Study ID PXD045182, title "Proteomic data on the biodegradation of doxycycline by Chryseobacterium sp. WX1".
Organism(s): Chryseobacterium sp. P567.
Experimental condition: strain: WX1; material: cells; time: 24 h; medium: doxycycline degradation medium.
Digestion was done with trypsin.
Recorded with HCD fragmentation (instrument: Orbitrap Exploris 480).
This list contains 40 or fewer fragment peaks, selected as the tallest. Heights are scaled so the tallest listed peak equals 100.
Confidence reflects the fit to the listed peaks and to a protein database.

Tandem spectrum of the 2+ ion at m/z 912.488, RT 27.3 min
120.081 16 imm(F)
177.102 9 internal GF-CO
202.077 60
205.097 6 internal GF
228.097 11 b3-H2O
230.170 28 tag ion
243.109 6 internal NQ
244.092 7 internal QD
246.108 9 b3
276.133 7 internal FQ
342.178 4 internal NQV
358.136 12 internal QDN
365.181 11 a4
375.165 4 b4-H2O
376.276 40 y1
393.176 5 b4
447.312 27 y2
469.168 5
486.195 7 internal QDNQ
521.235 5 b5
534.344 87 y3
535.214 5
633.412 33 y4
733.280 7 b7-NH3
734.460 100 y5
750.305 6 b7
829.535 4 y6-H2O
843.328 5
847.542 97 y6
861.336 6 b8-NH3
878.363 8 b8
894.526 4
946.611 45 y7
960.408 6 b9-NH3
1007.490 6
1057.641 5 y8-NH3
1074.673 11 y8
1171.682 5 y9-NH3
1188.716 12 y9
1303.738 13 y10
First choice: TSGFQDNQVITVSAK(tmt) (0.99)
Formula: C76[13C]4H131N20[15N]O27
Share of listed intensity explained: 89%
Precursor neutral mass: 1822.961 Da
Order not shown by the fragments: T1-G3